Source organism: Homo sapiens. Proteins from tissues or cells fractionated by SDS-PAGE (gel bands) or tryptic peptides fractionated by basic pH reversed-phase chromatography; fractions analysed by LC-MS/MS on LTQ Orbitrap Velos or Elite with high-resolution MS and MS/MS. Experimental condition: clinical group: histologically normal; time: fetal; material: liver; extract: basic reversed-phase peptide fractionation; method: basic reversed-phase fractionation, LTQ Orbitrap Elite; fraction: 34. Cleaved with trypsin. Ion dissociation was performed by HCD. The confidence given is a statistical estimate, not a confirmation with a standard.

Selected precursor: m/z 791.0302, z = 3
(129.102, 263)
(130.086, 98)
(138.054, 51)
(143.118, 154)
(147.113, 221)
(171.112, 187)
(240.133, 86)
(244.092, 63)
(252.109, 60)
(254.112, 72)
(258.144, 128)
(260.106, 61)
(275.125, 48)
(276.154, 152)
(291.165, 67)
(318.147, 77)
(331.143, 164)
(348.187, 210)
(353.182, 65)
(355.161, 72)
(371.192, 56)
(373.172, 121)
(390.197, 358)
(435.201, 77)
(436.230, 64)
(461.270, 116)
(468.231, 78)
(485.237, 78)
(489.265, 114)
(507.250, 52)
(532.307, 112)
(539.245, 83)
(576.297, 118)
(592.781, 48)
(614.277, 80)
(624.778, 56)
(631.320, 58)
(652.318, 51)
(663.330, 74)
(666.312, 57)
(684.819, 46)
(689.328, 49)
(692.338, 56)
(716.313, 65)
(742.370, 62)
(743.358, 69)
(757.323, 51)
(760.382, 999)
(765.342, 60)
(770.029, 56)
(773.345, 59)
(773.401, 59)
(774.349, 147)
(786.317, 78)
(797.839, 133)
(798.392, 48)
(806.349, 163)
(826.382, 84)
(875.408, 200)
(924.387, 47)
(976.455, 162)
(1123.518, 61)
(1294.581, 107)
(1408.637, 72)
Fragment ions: [(129.102, "y1-H2O"), (130.086, "y1-NH3"), (143.118, "a2"), (147.113, "y1"), (171.112, "b2"), (244.092, "int NE"), (252.109, "int HN"), (258.144, "y2-H2O"), (275.125, "int HH"), (276.154, "y2"), (318.147, "b3"), (371.192, "int PSSV"), (373.172, "y3-NH3"), (390.197, "y3"), (485.237, "int PSSVN"), (489.265, "y4"), (539.245, "b9^2"), (576.297, "y5"), (614.277, "int PSSVNE"), (624.778, "b11^2"), (663.330, "y6"), (689.328, "b6"), (742.370, "y7-H2O"), (743.358, "y7-NH3"), (760.382, "y7"), (773.345, "y14^2"), (797.839, "b14-NH3^2"), (798.392, "a7"), (806.349, "b14^2"), (826.382, "b7"), (875.408, "y8"), (976.455, "y9"), (1123.518, "y10"), (1294.581, "y12"), (1408.637, "y13")]
Potential peptides: {"VAM[+15.9949]NKEHHNGNFTDPSSVNEK": "firm, 99%"}
Modified residues: oxidation on M3
Molecular formula: C98H151N31O36S
Precursor mass error: +1.2 ppm
Share of listed intensity explained: 69%
From protein: Vacuole membrane protein 1 (VMP1, Q96GC9)
Residues: 13-33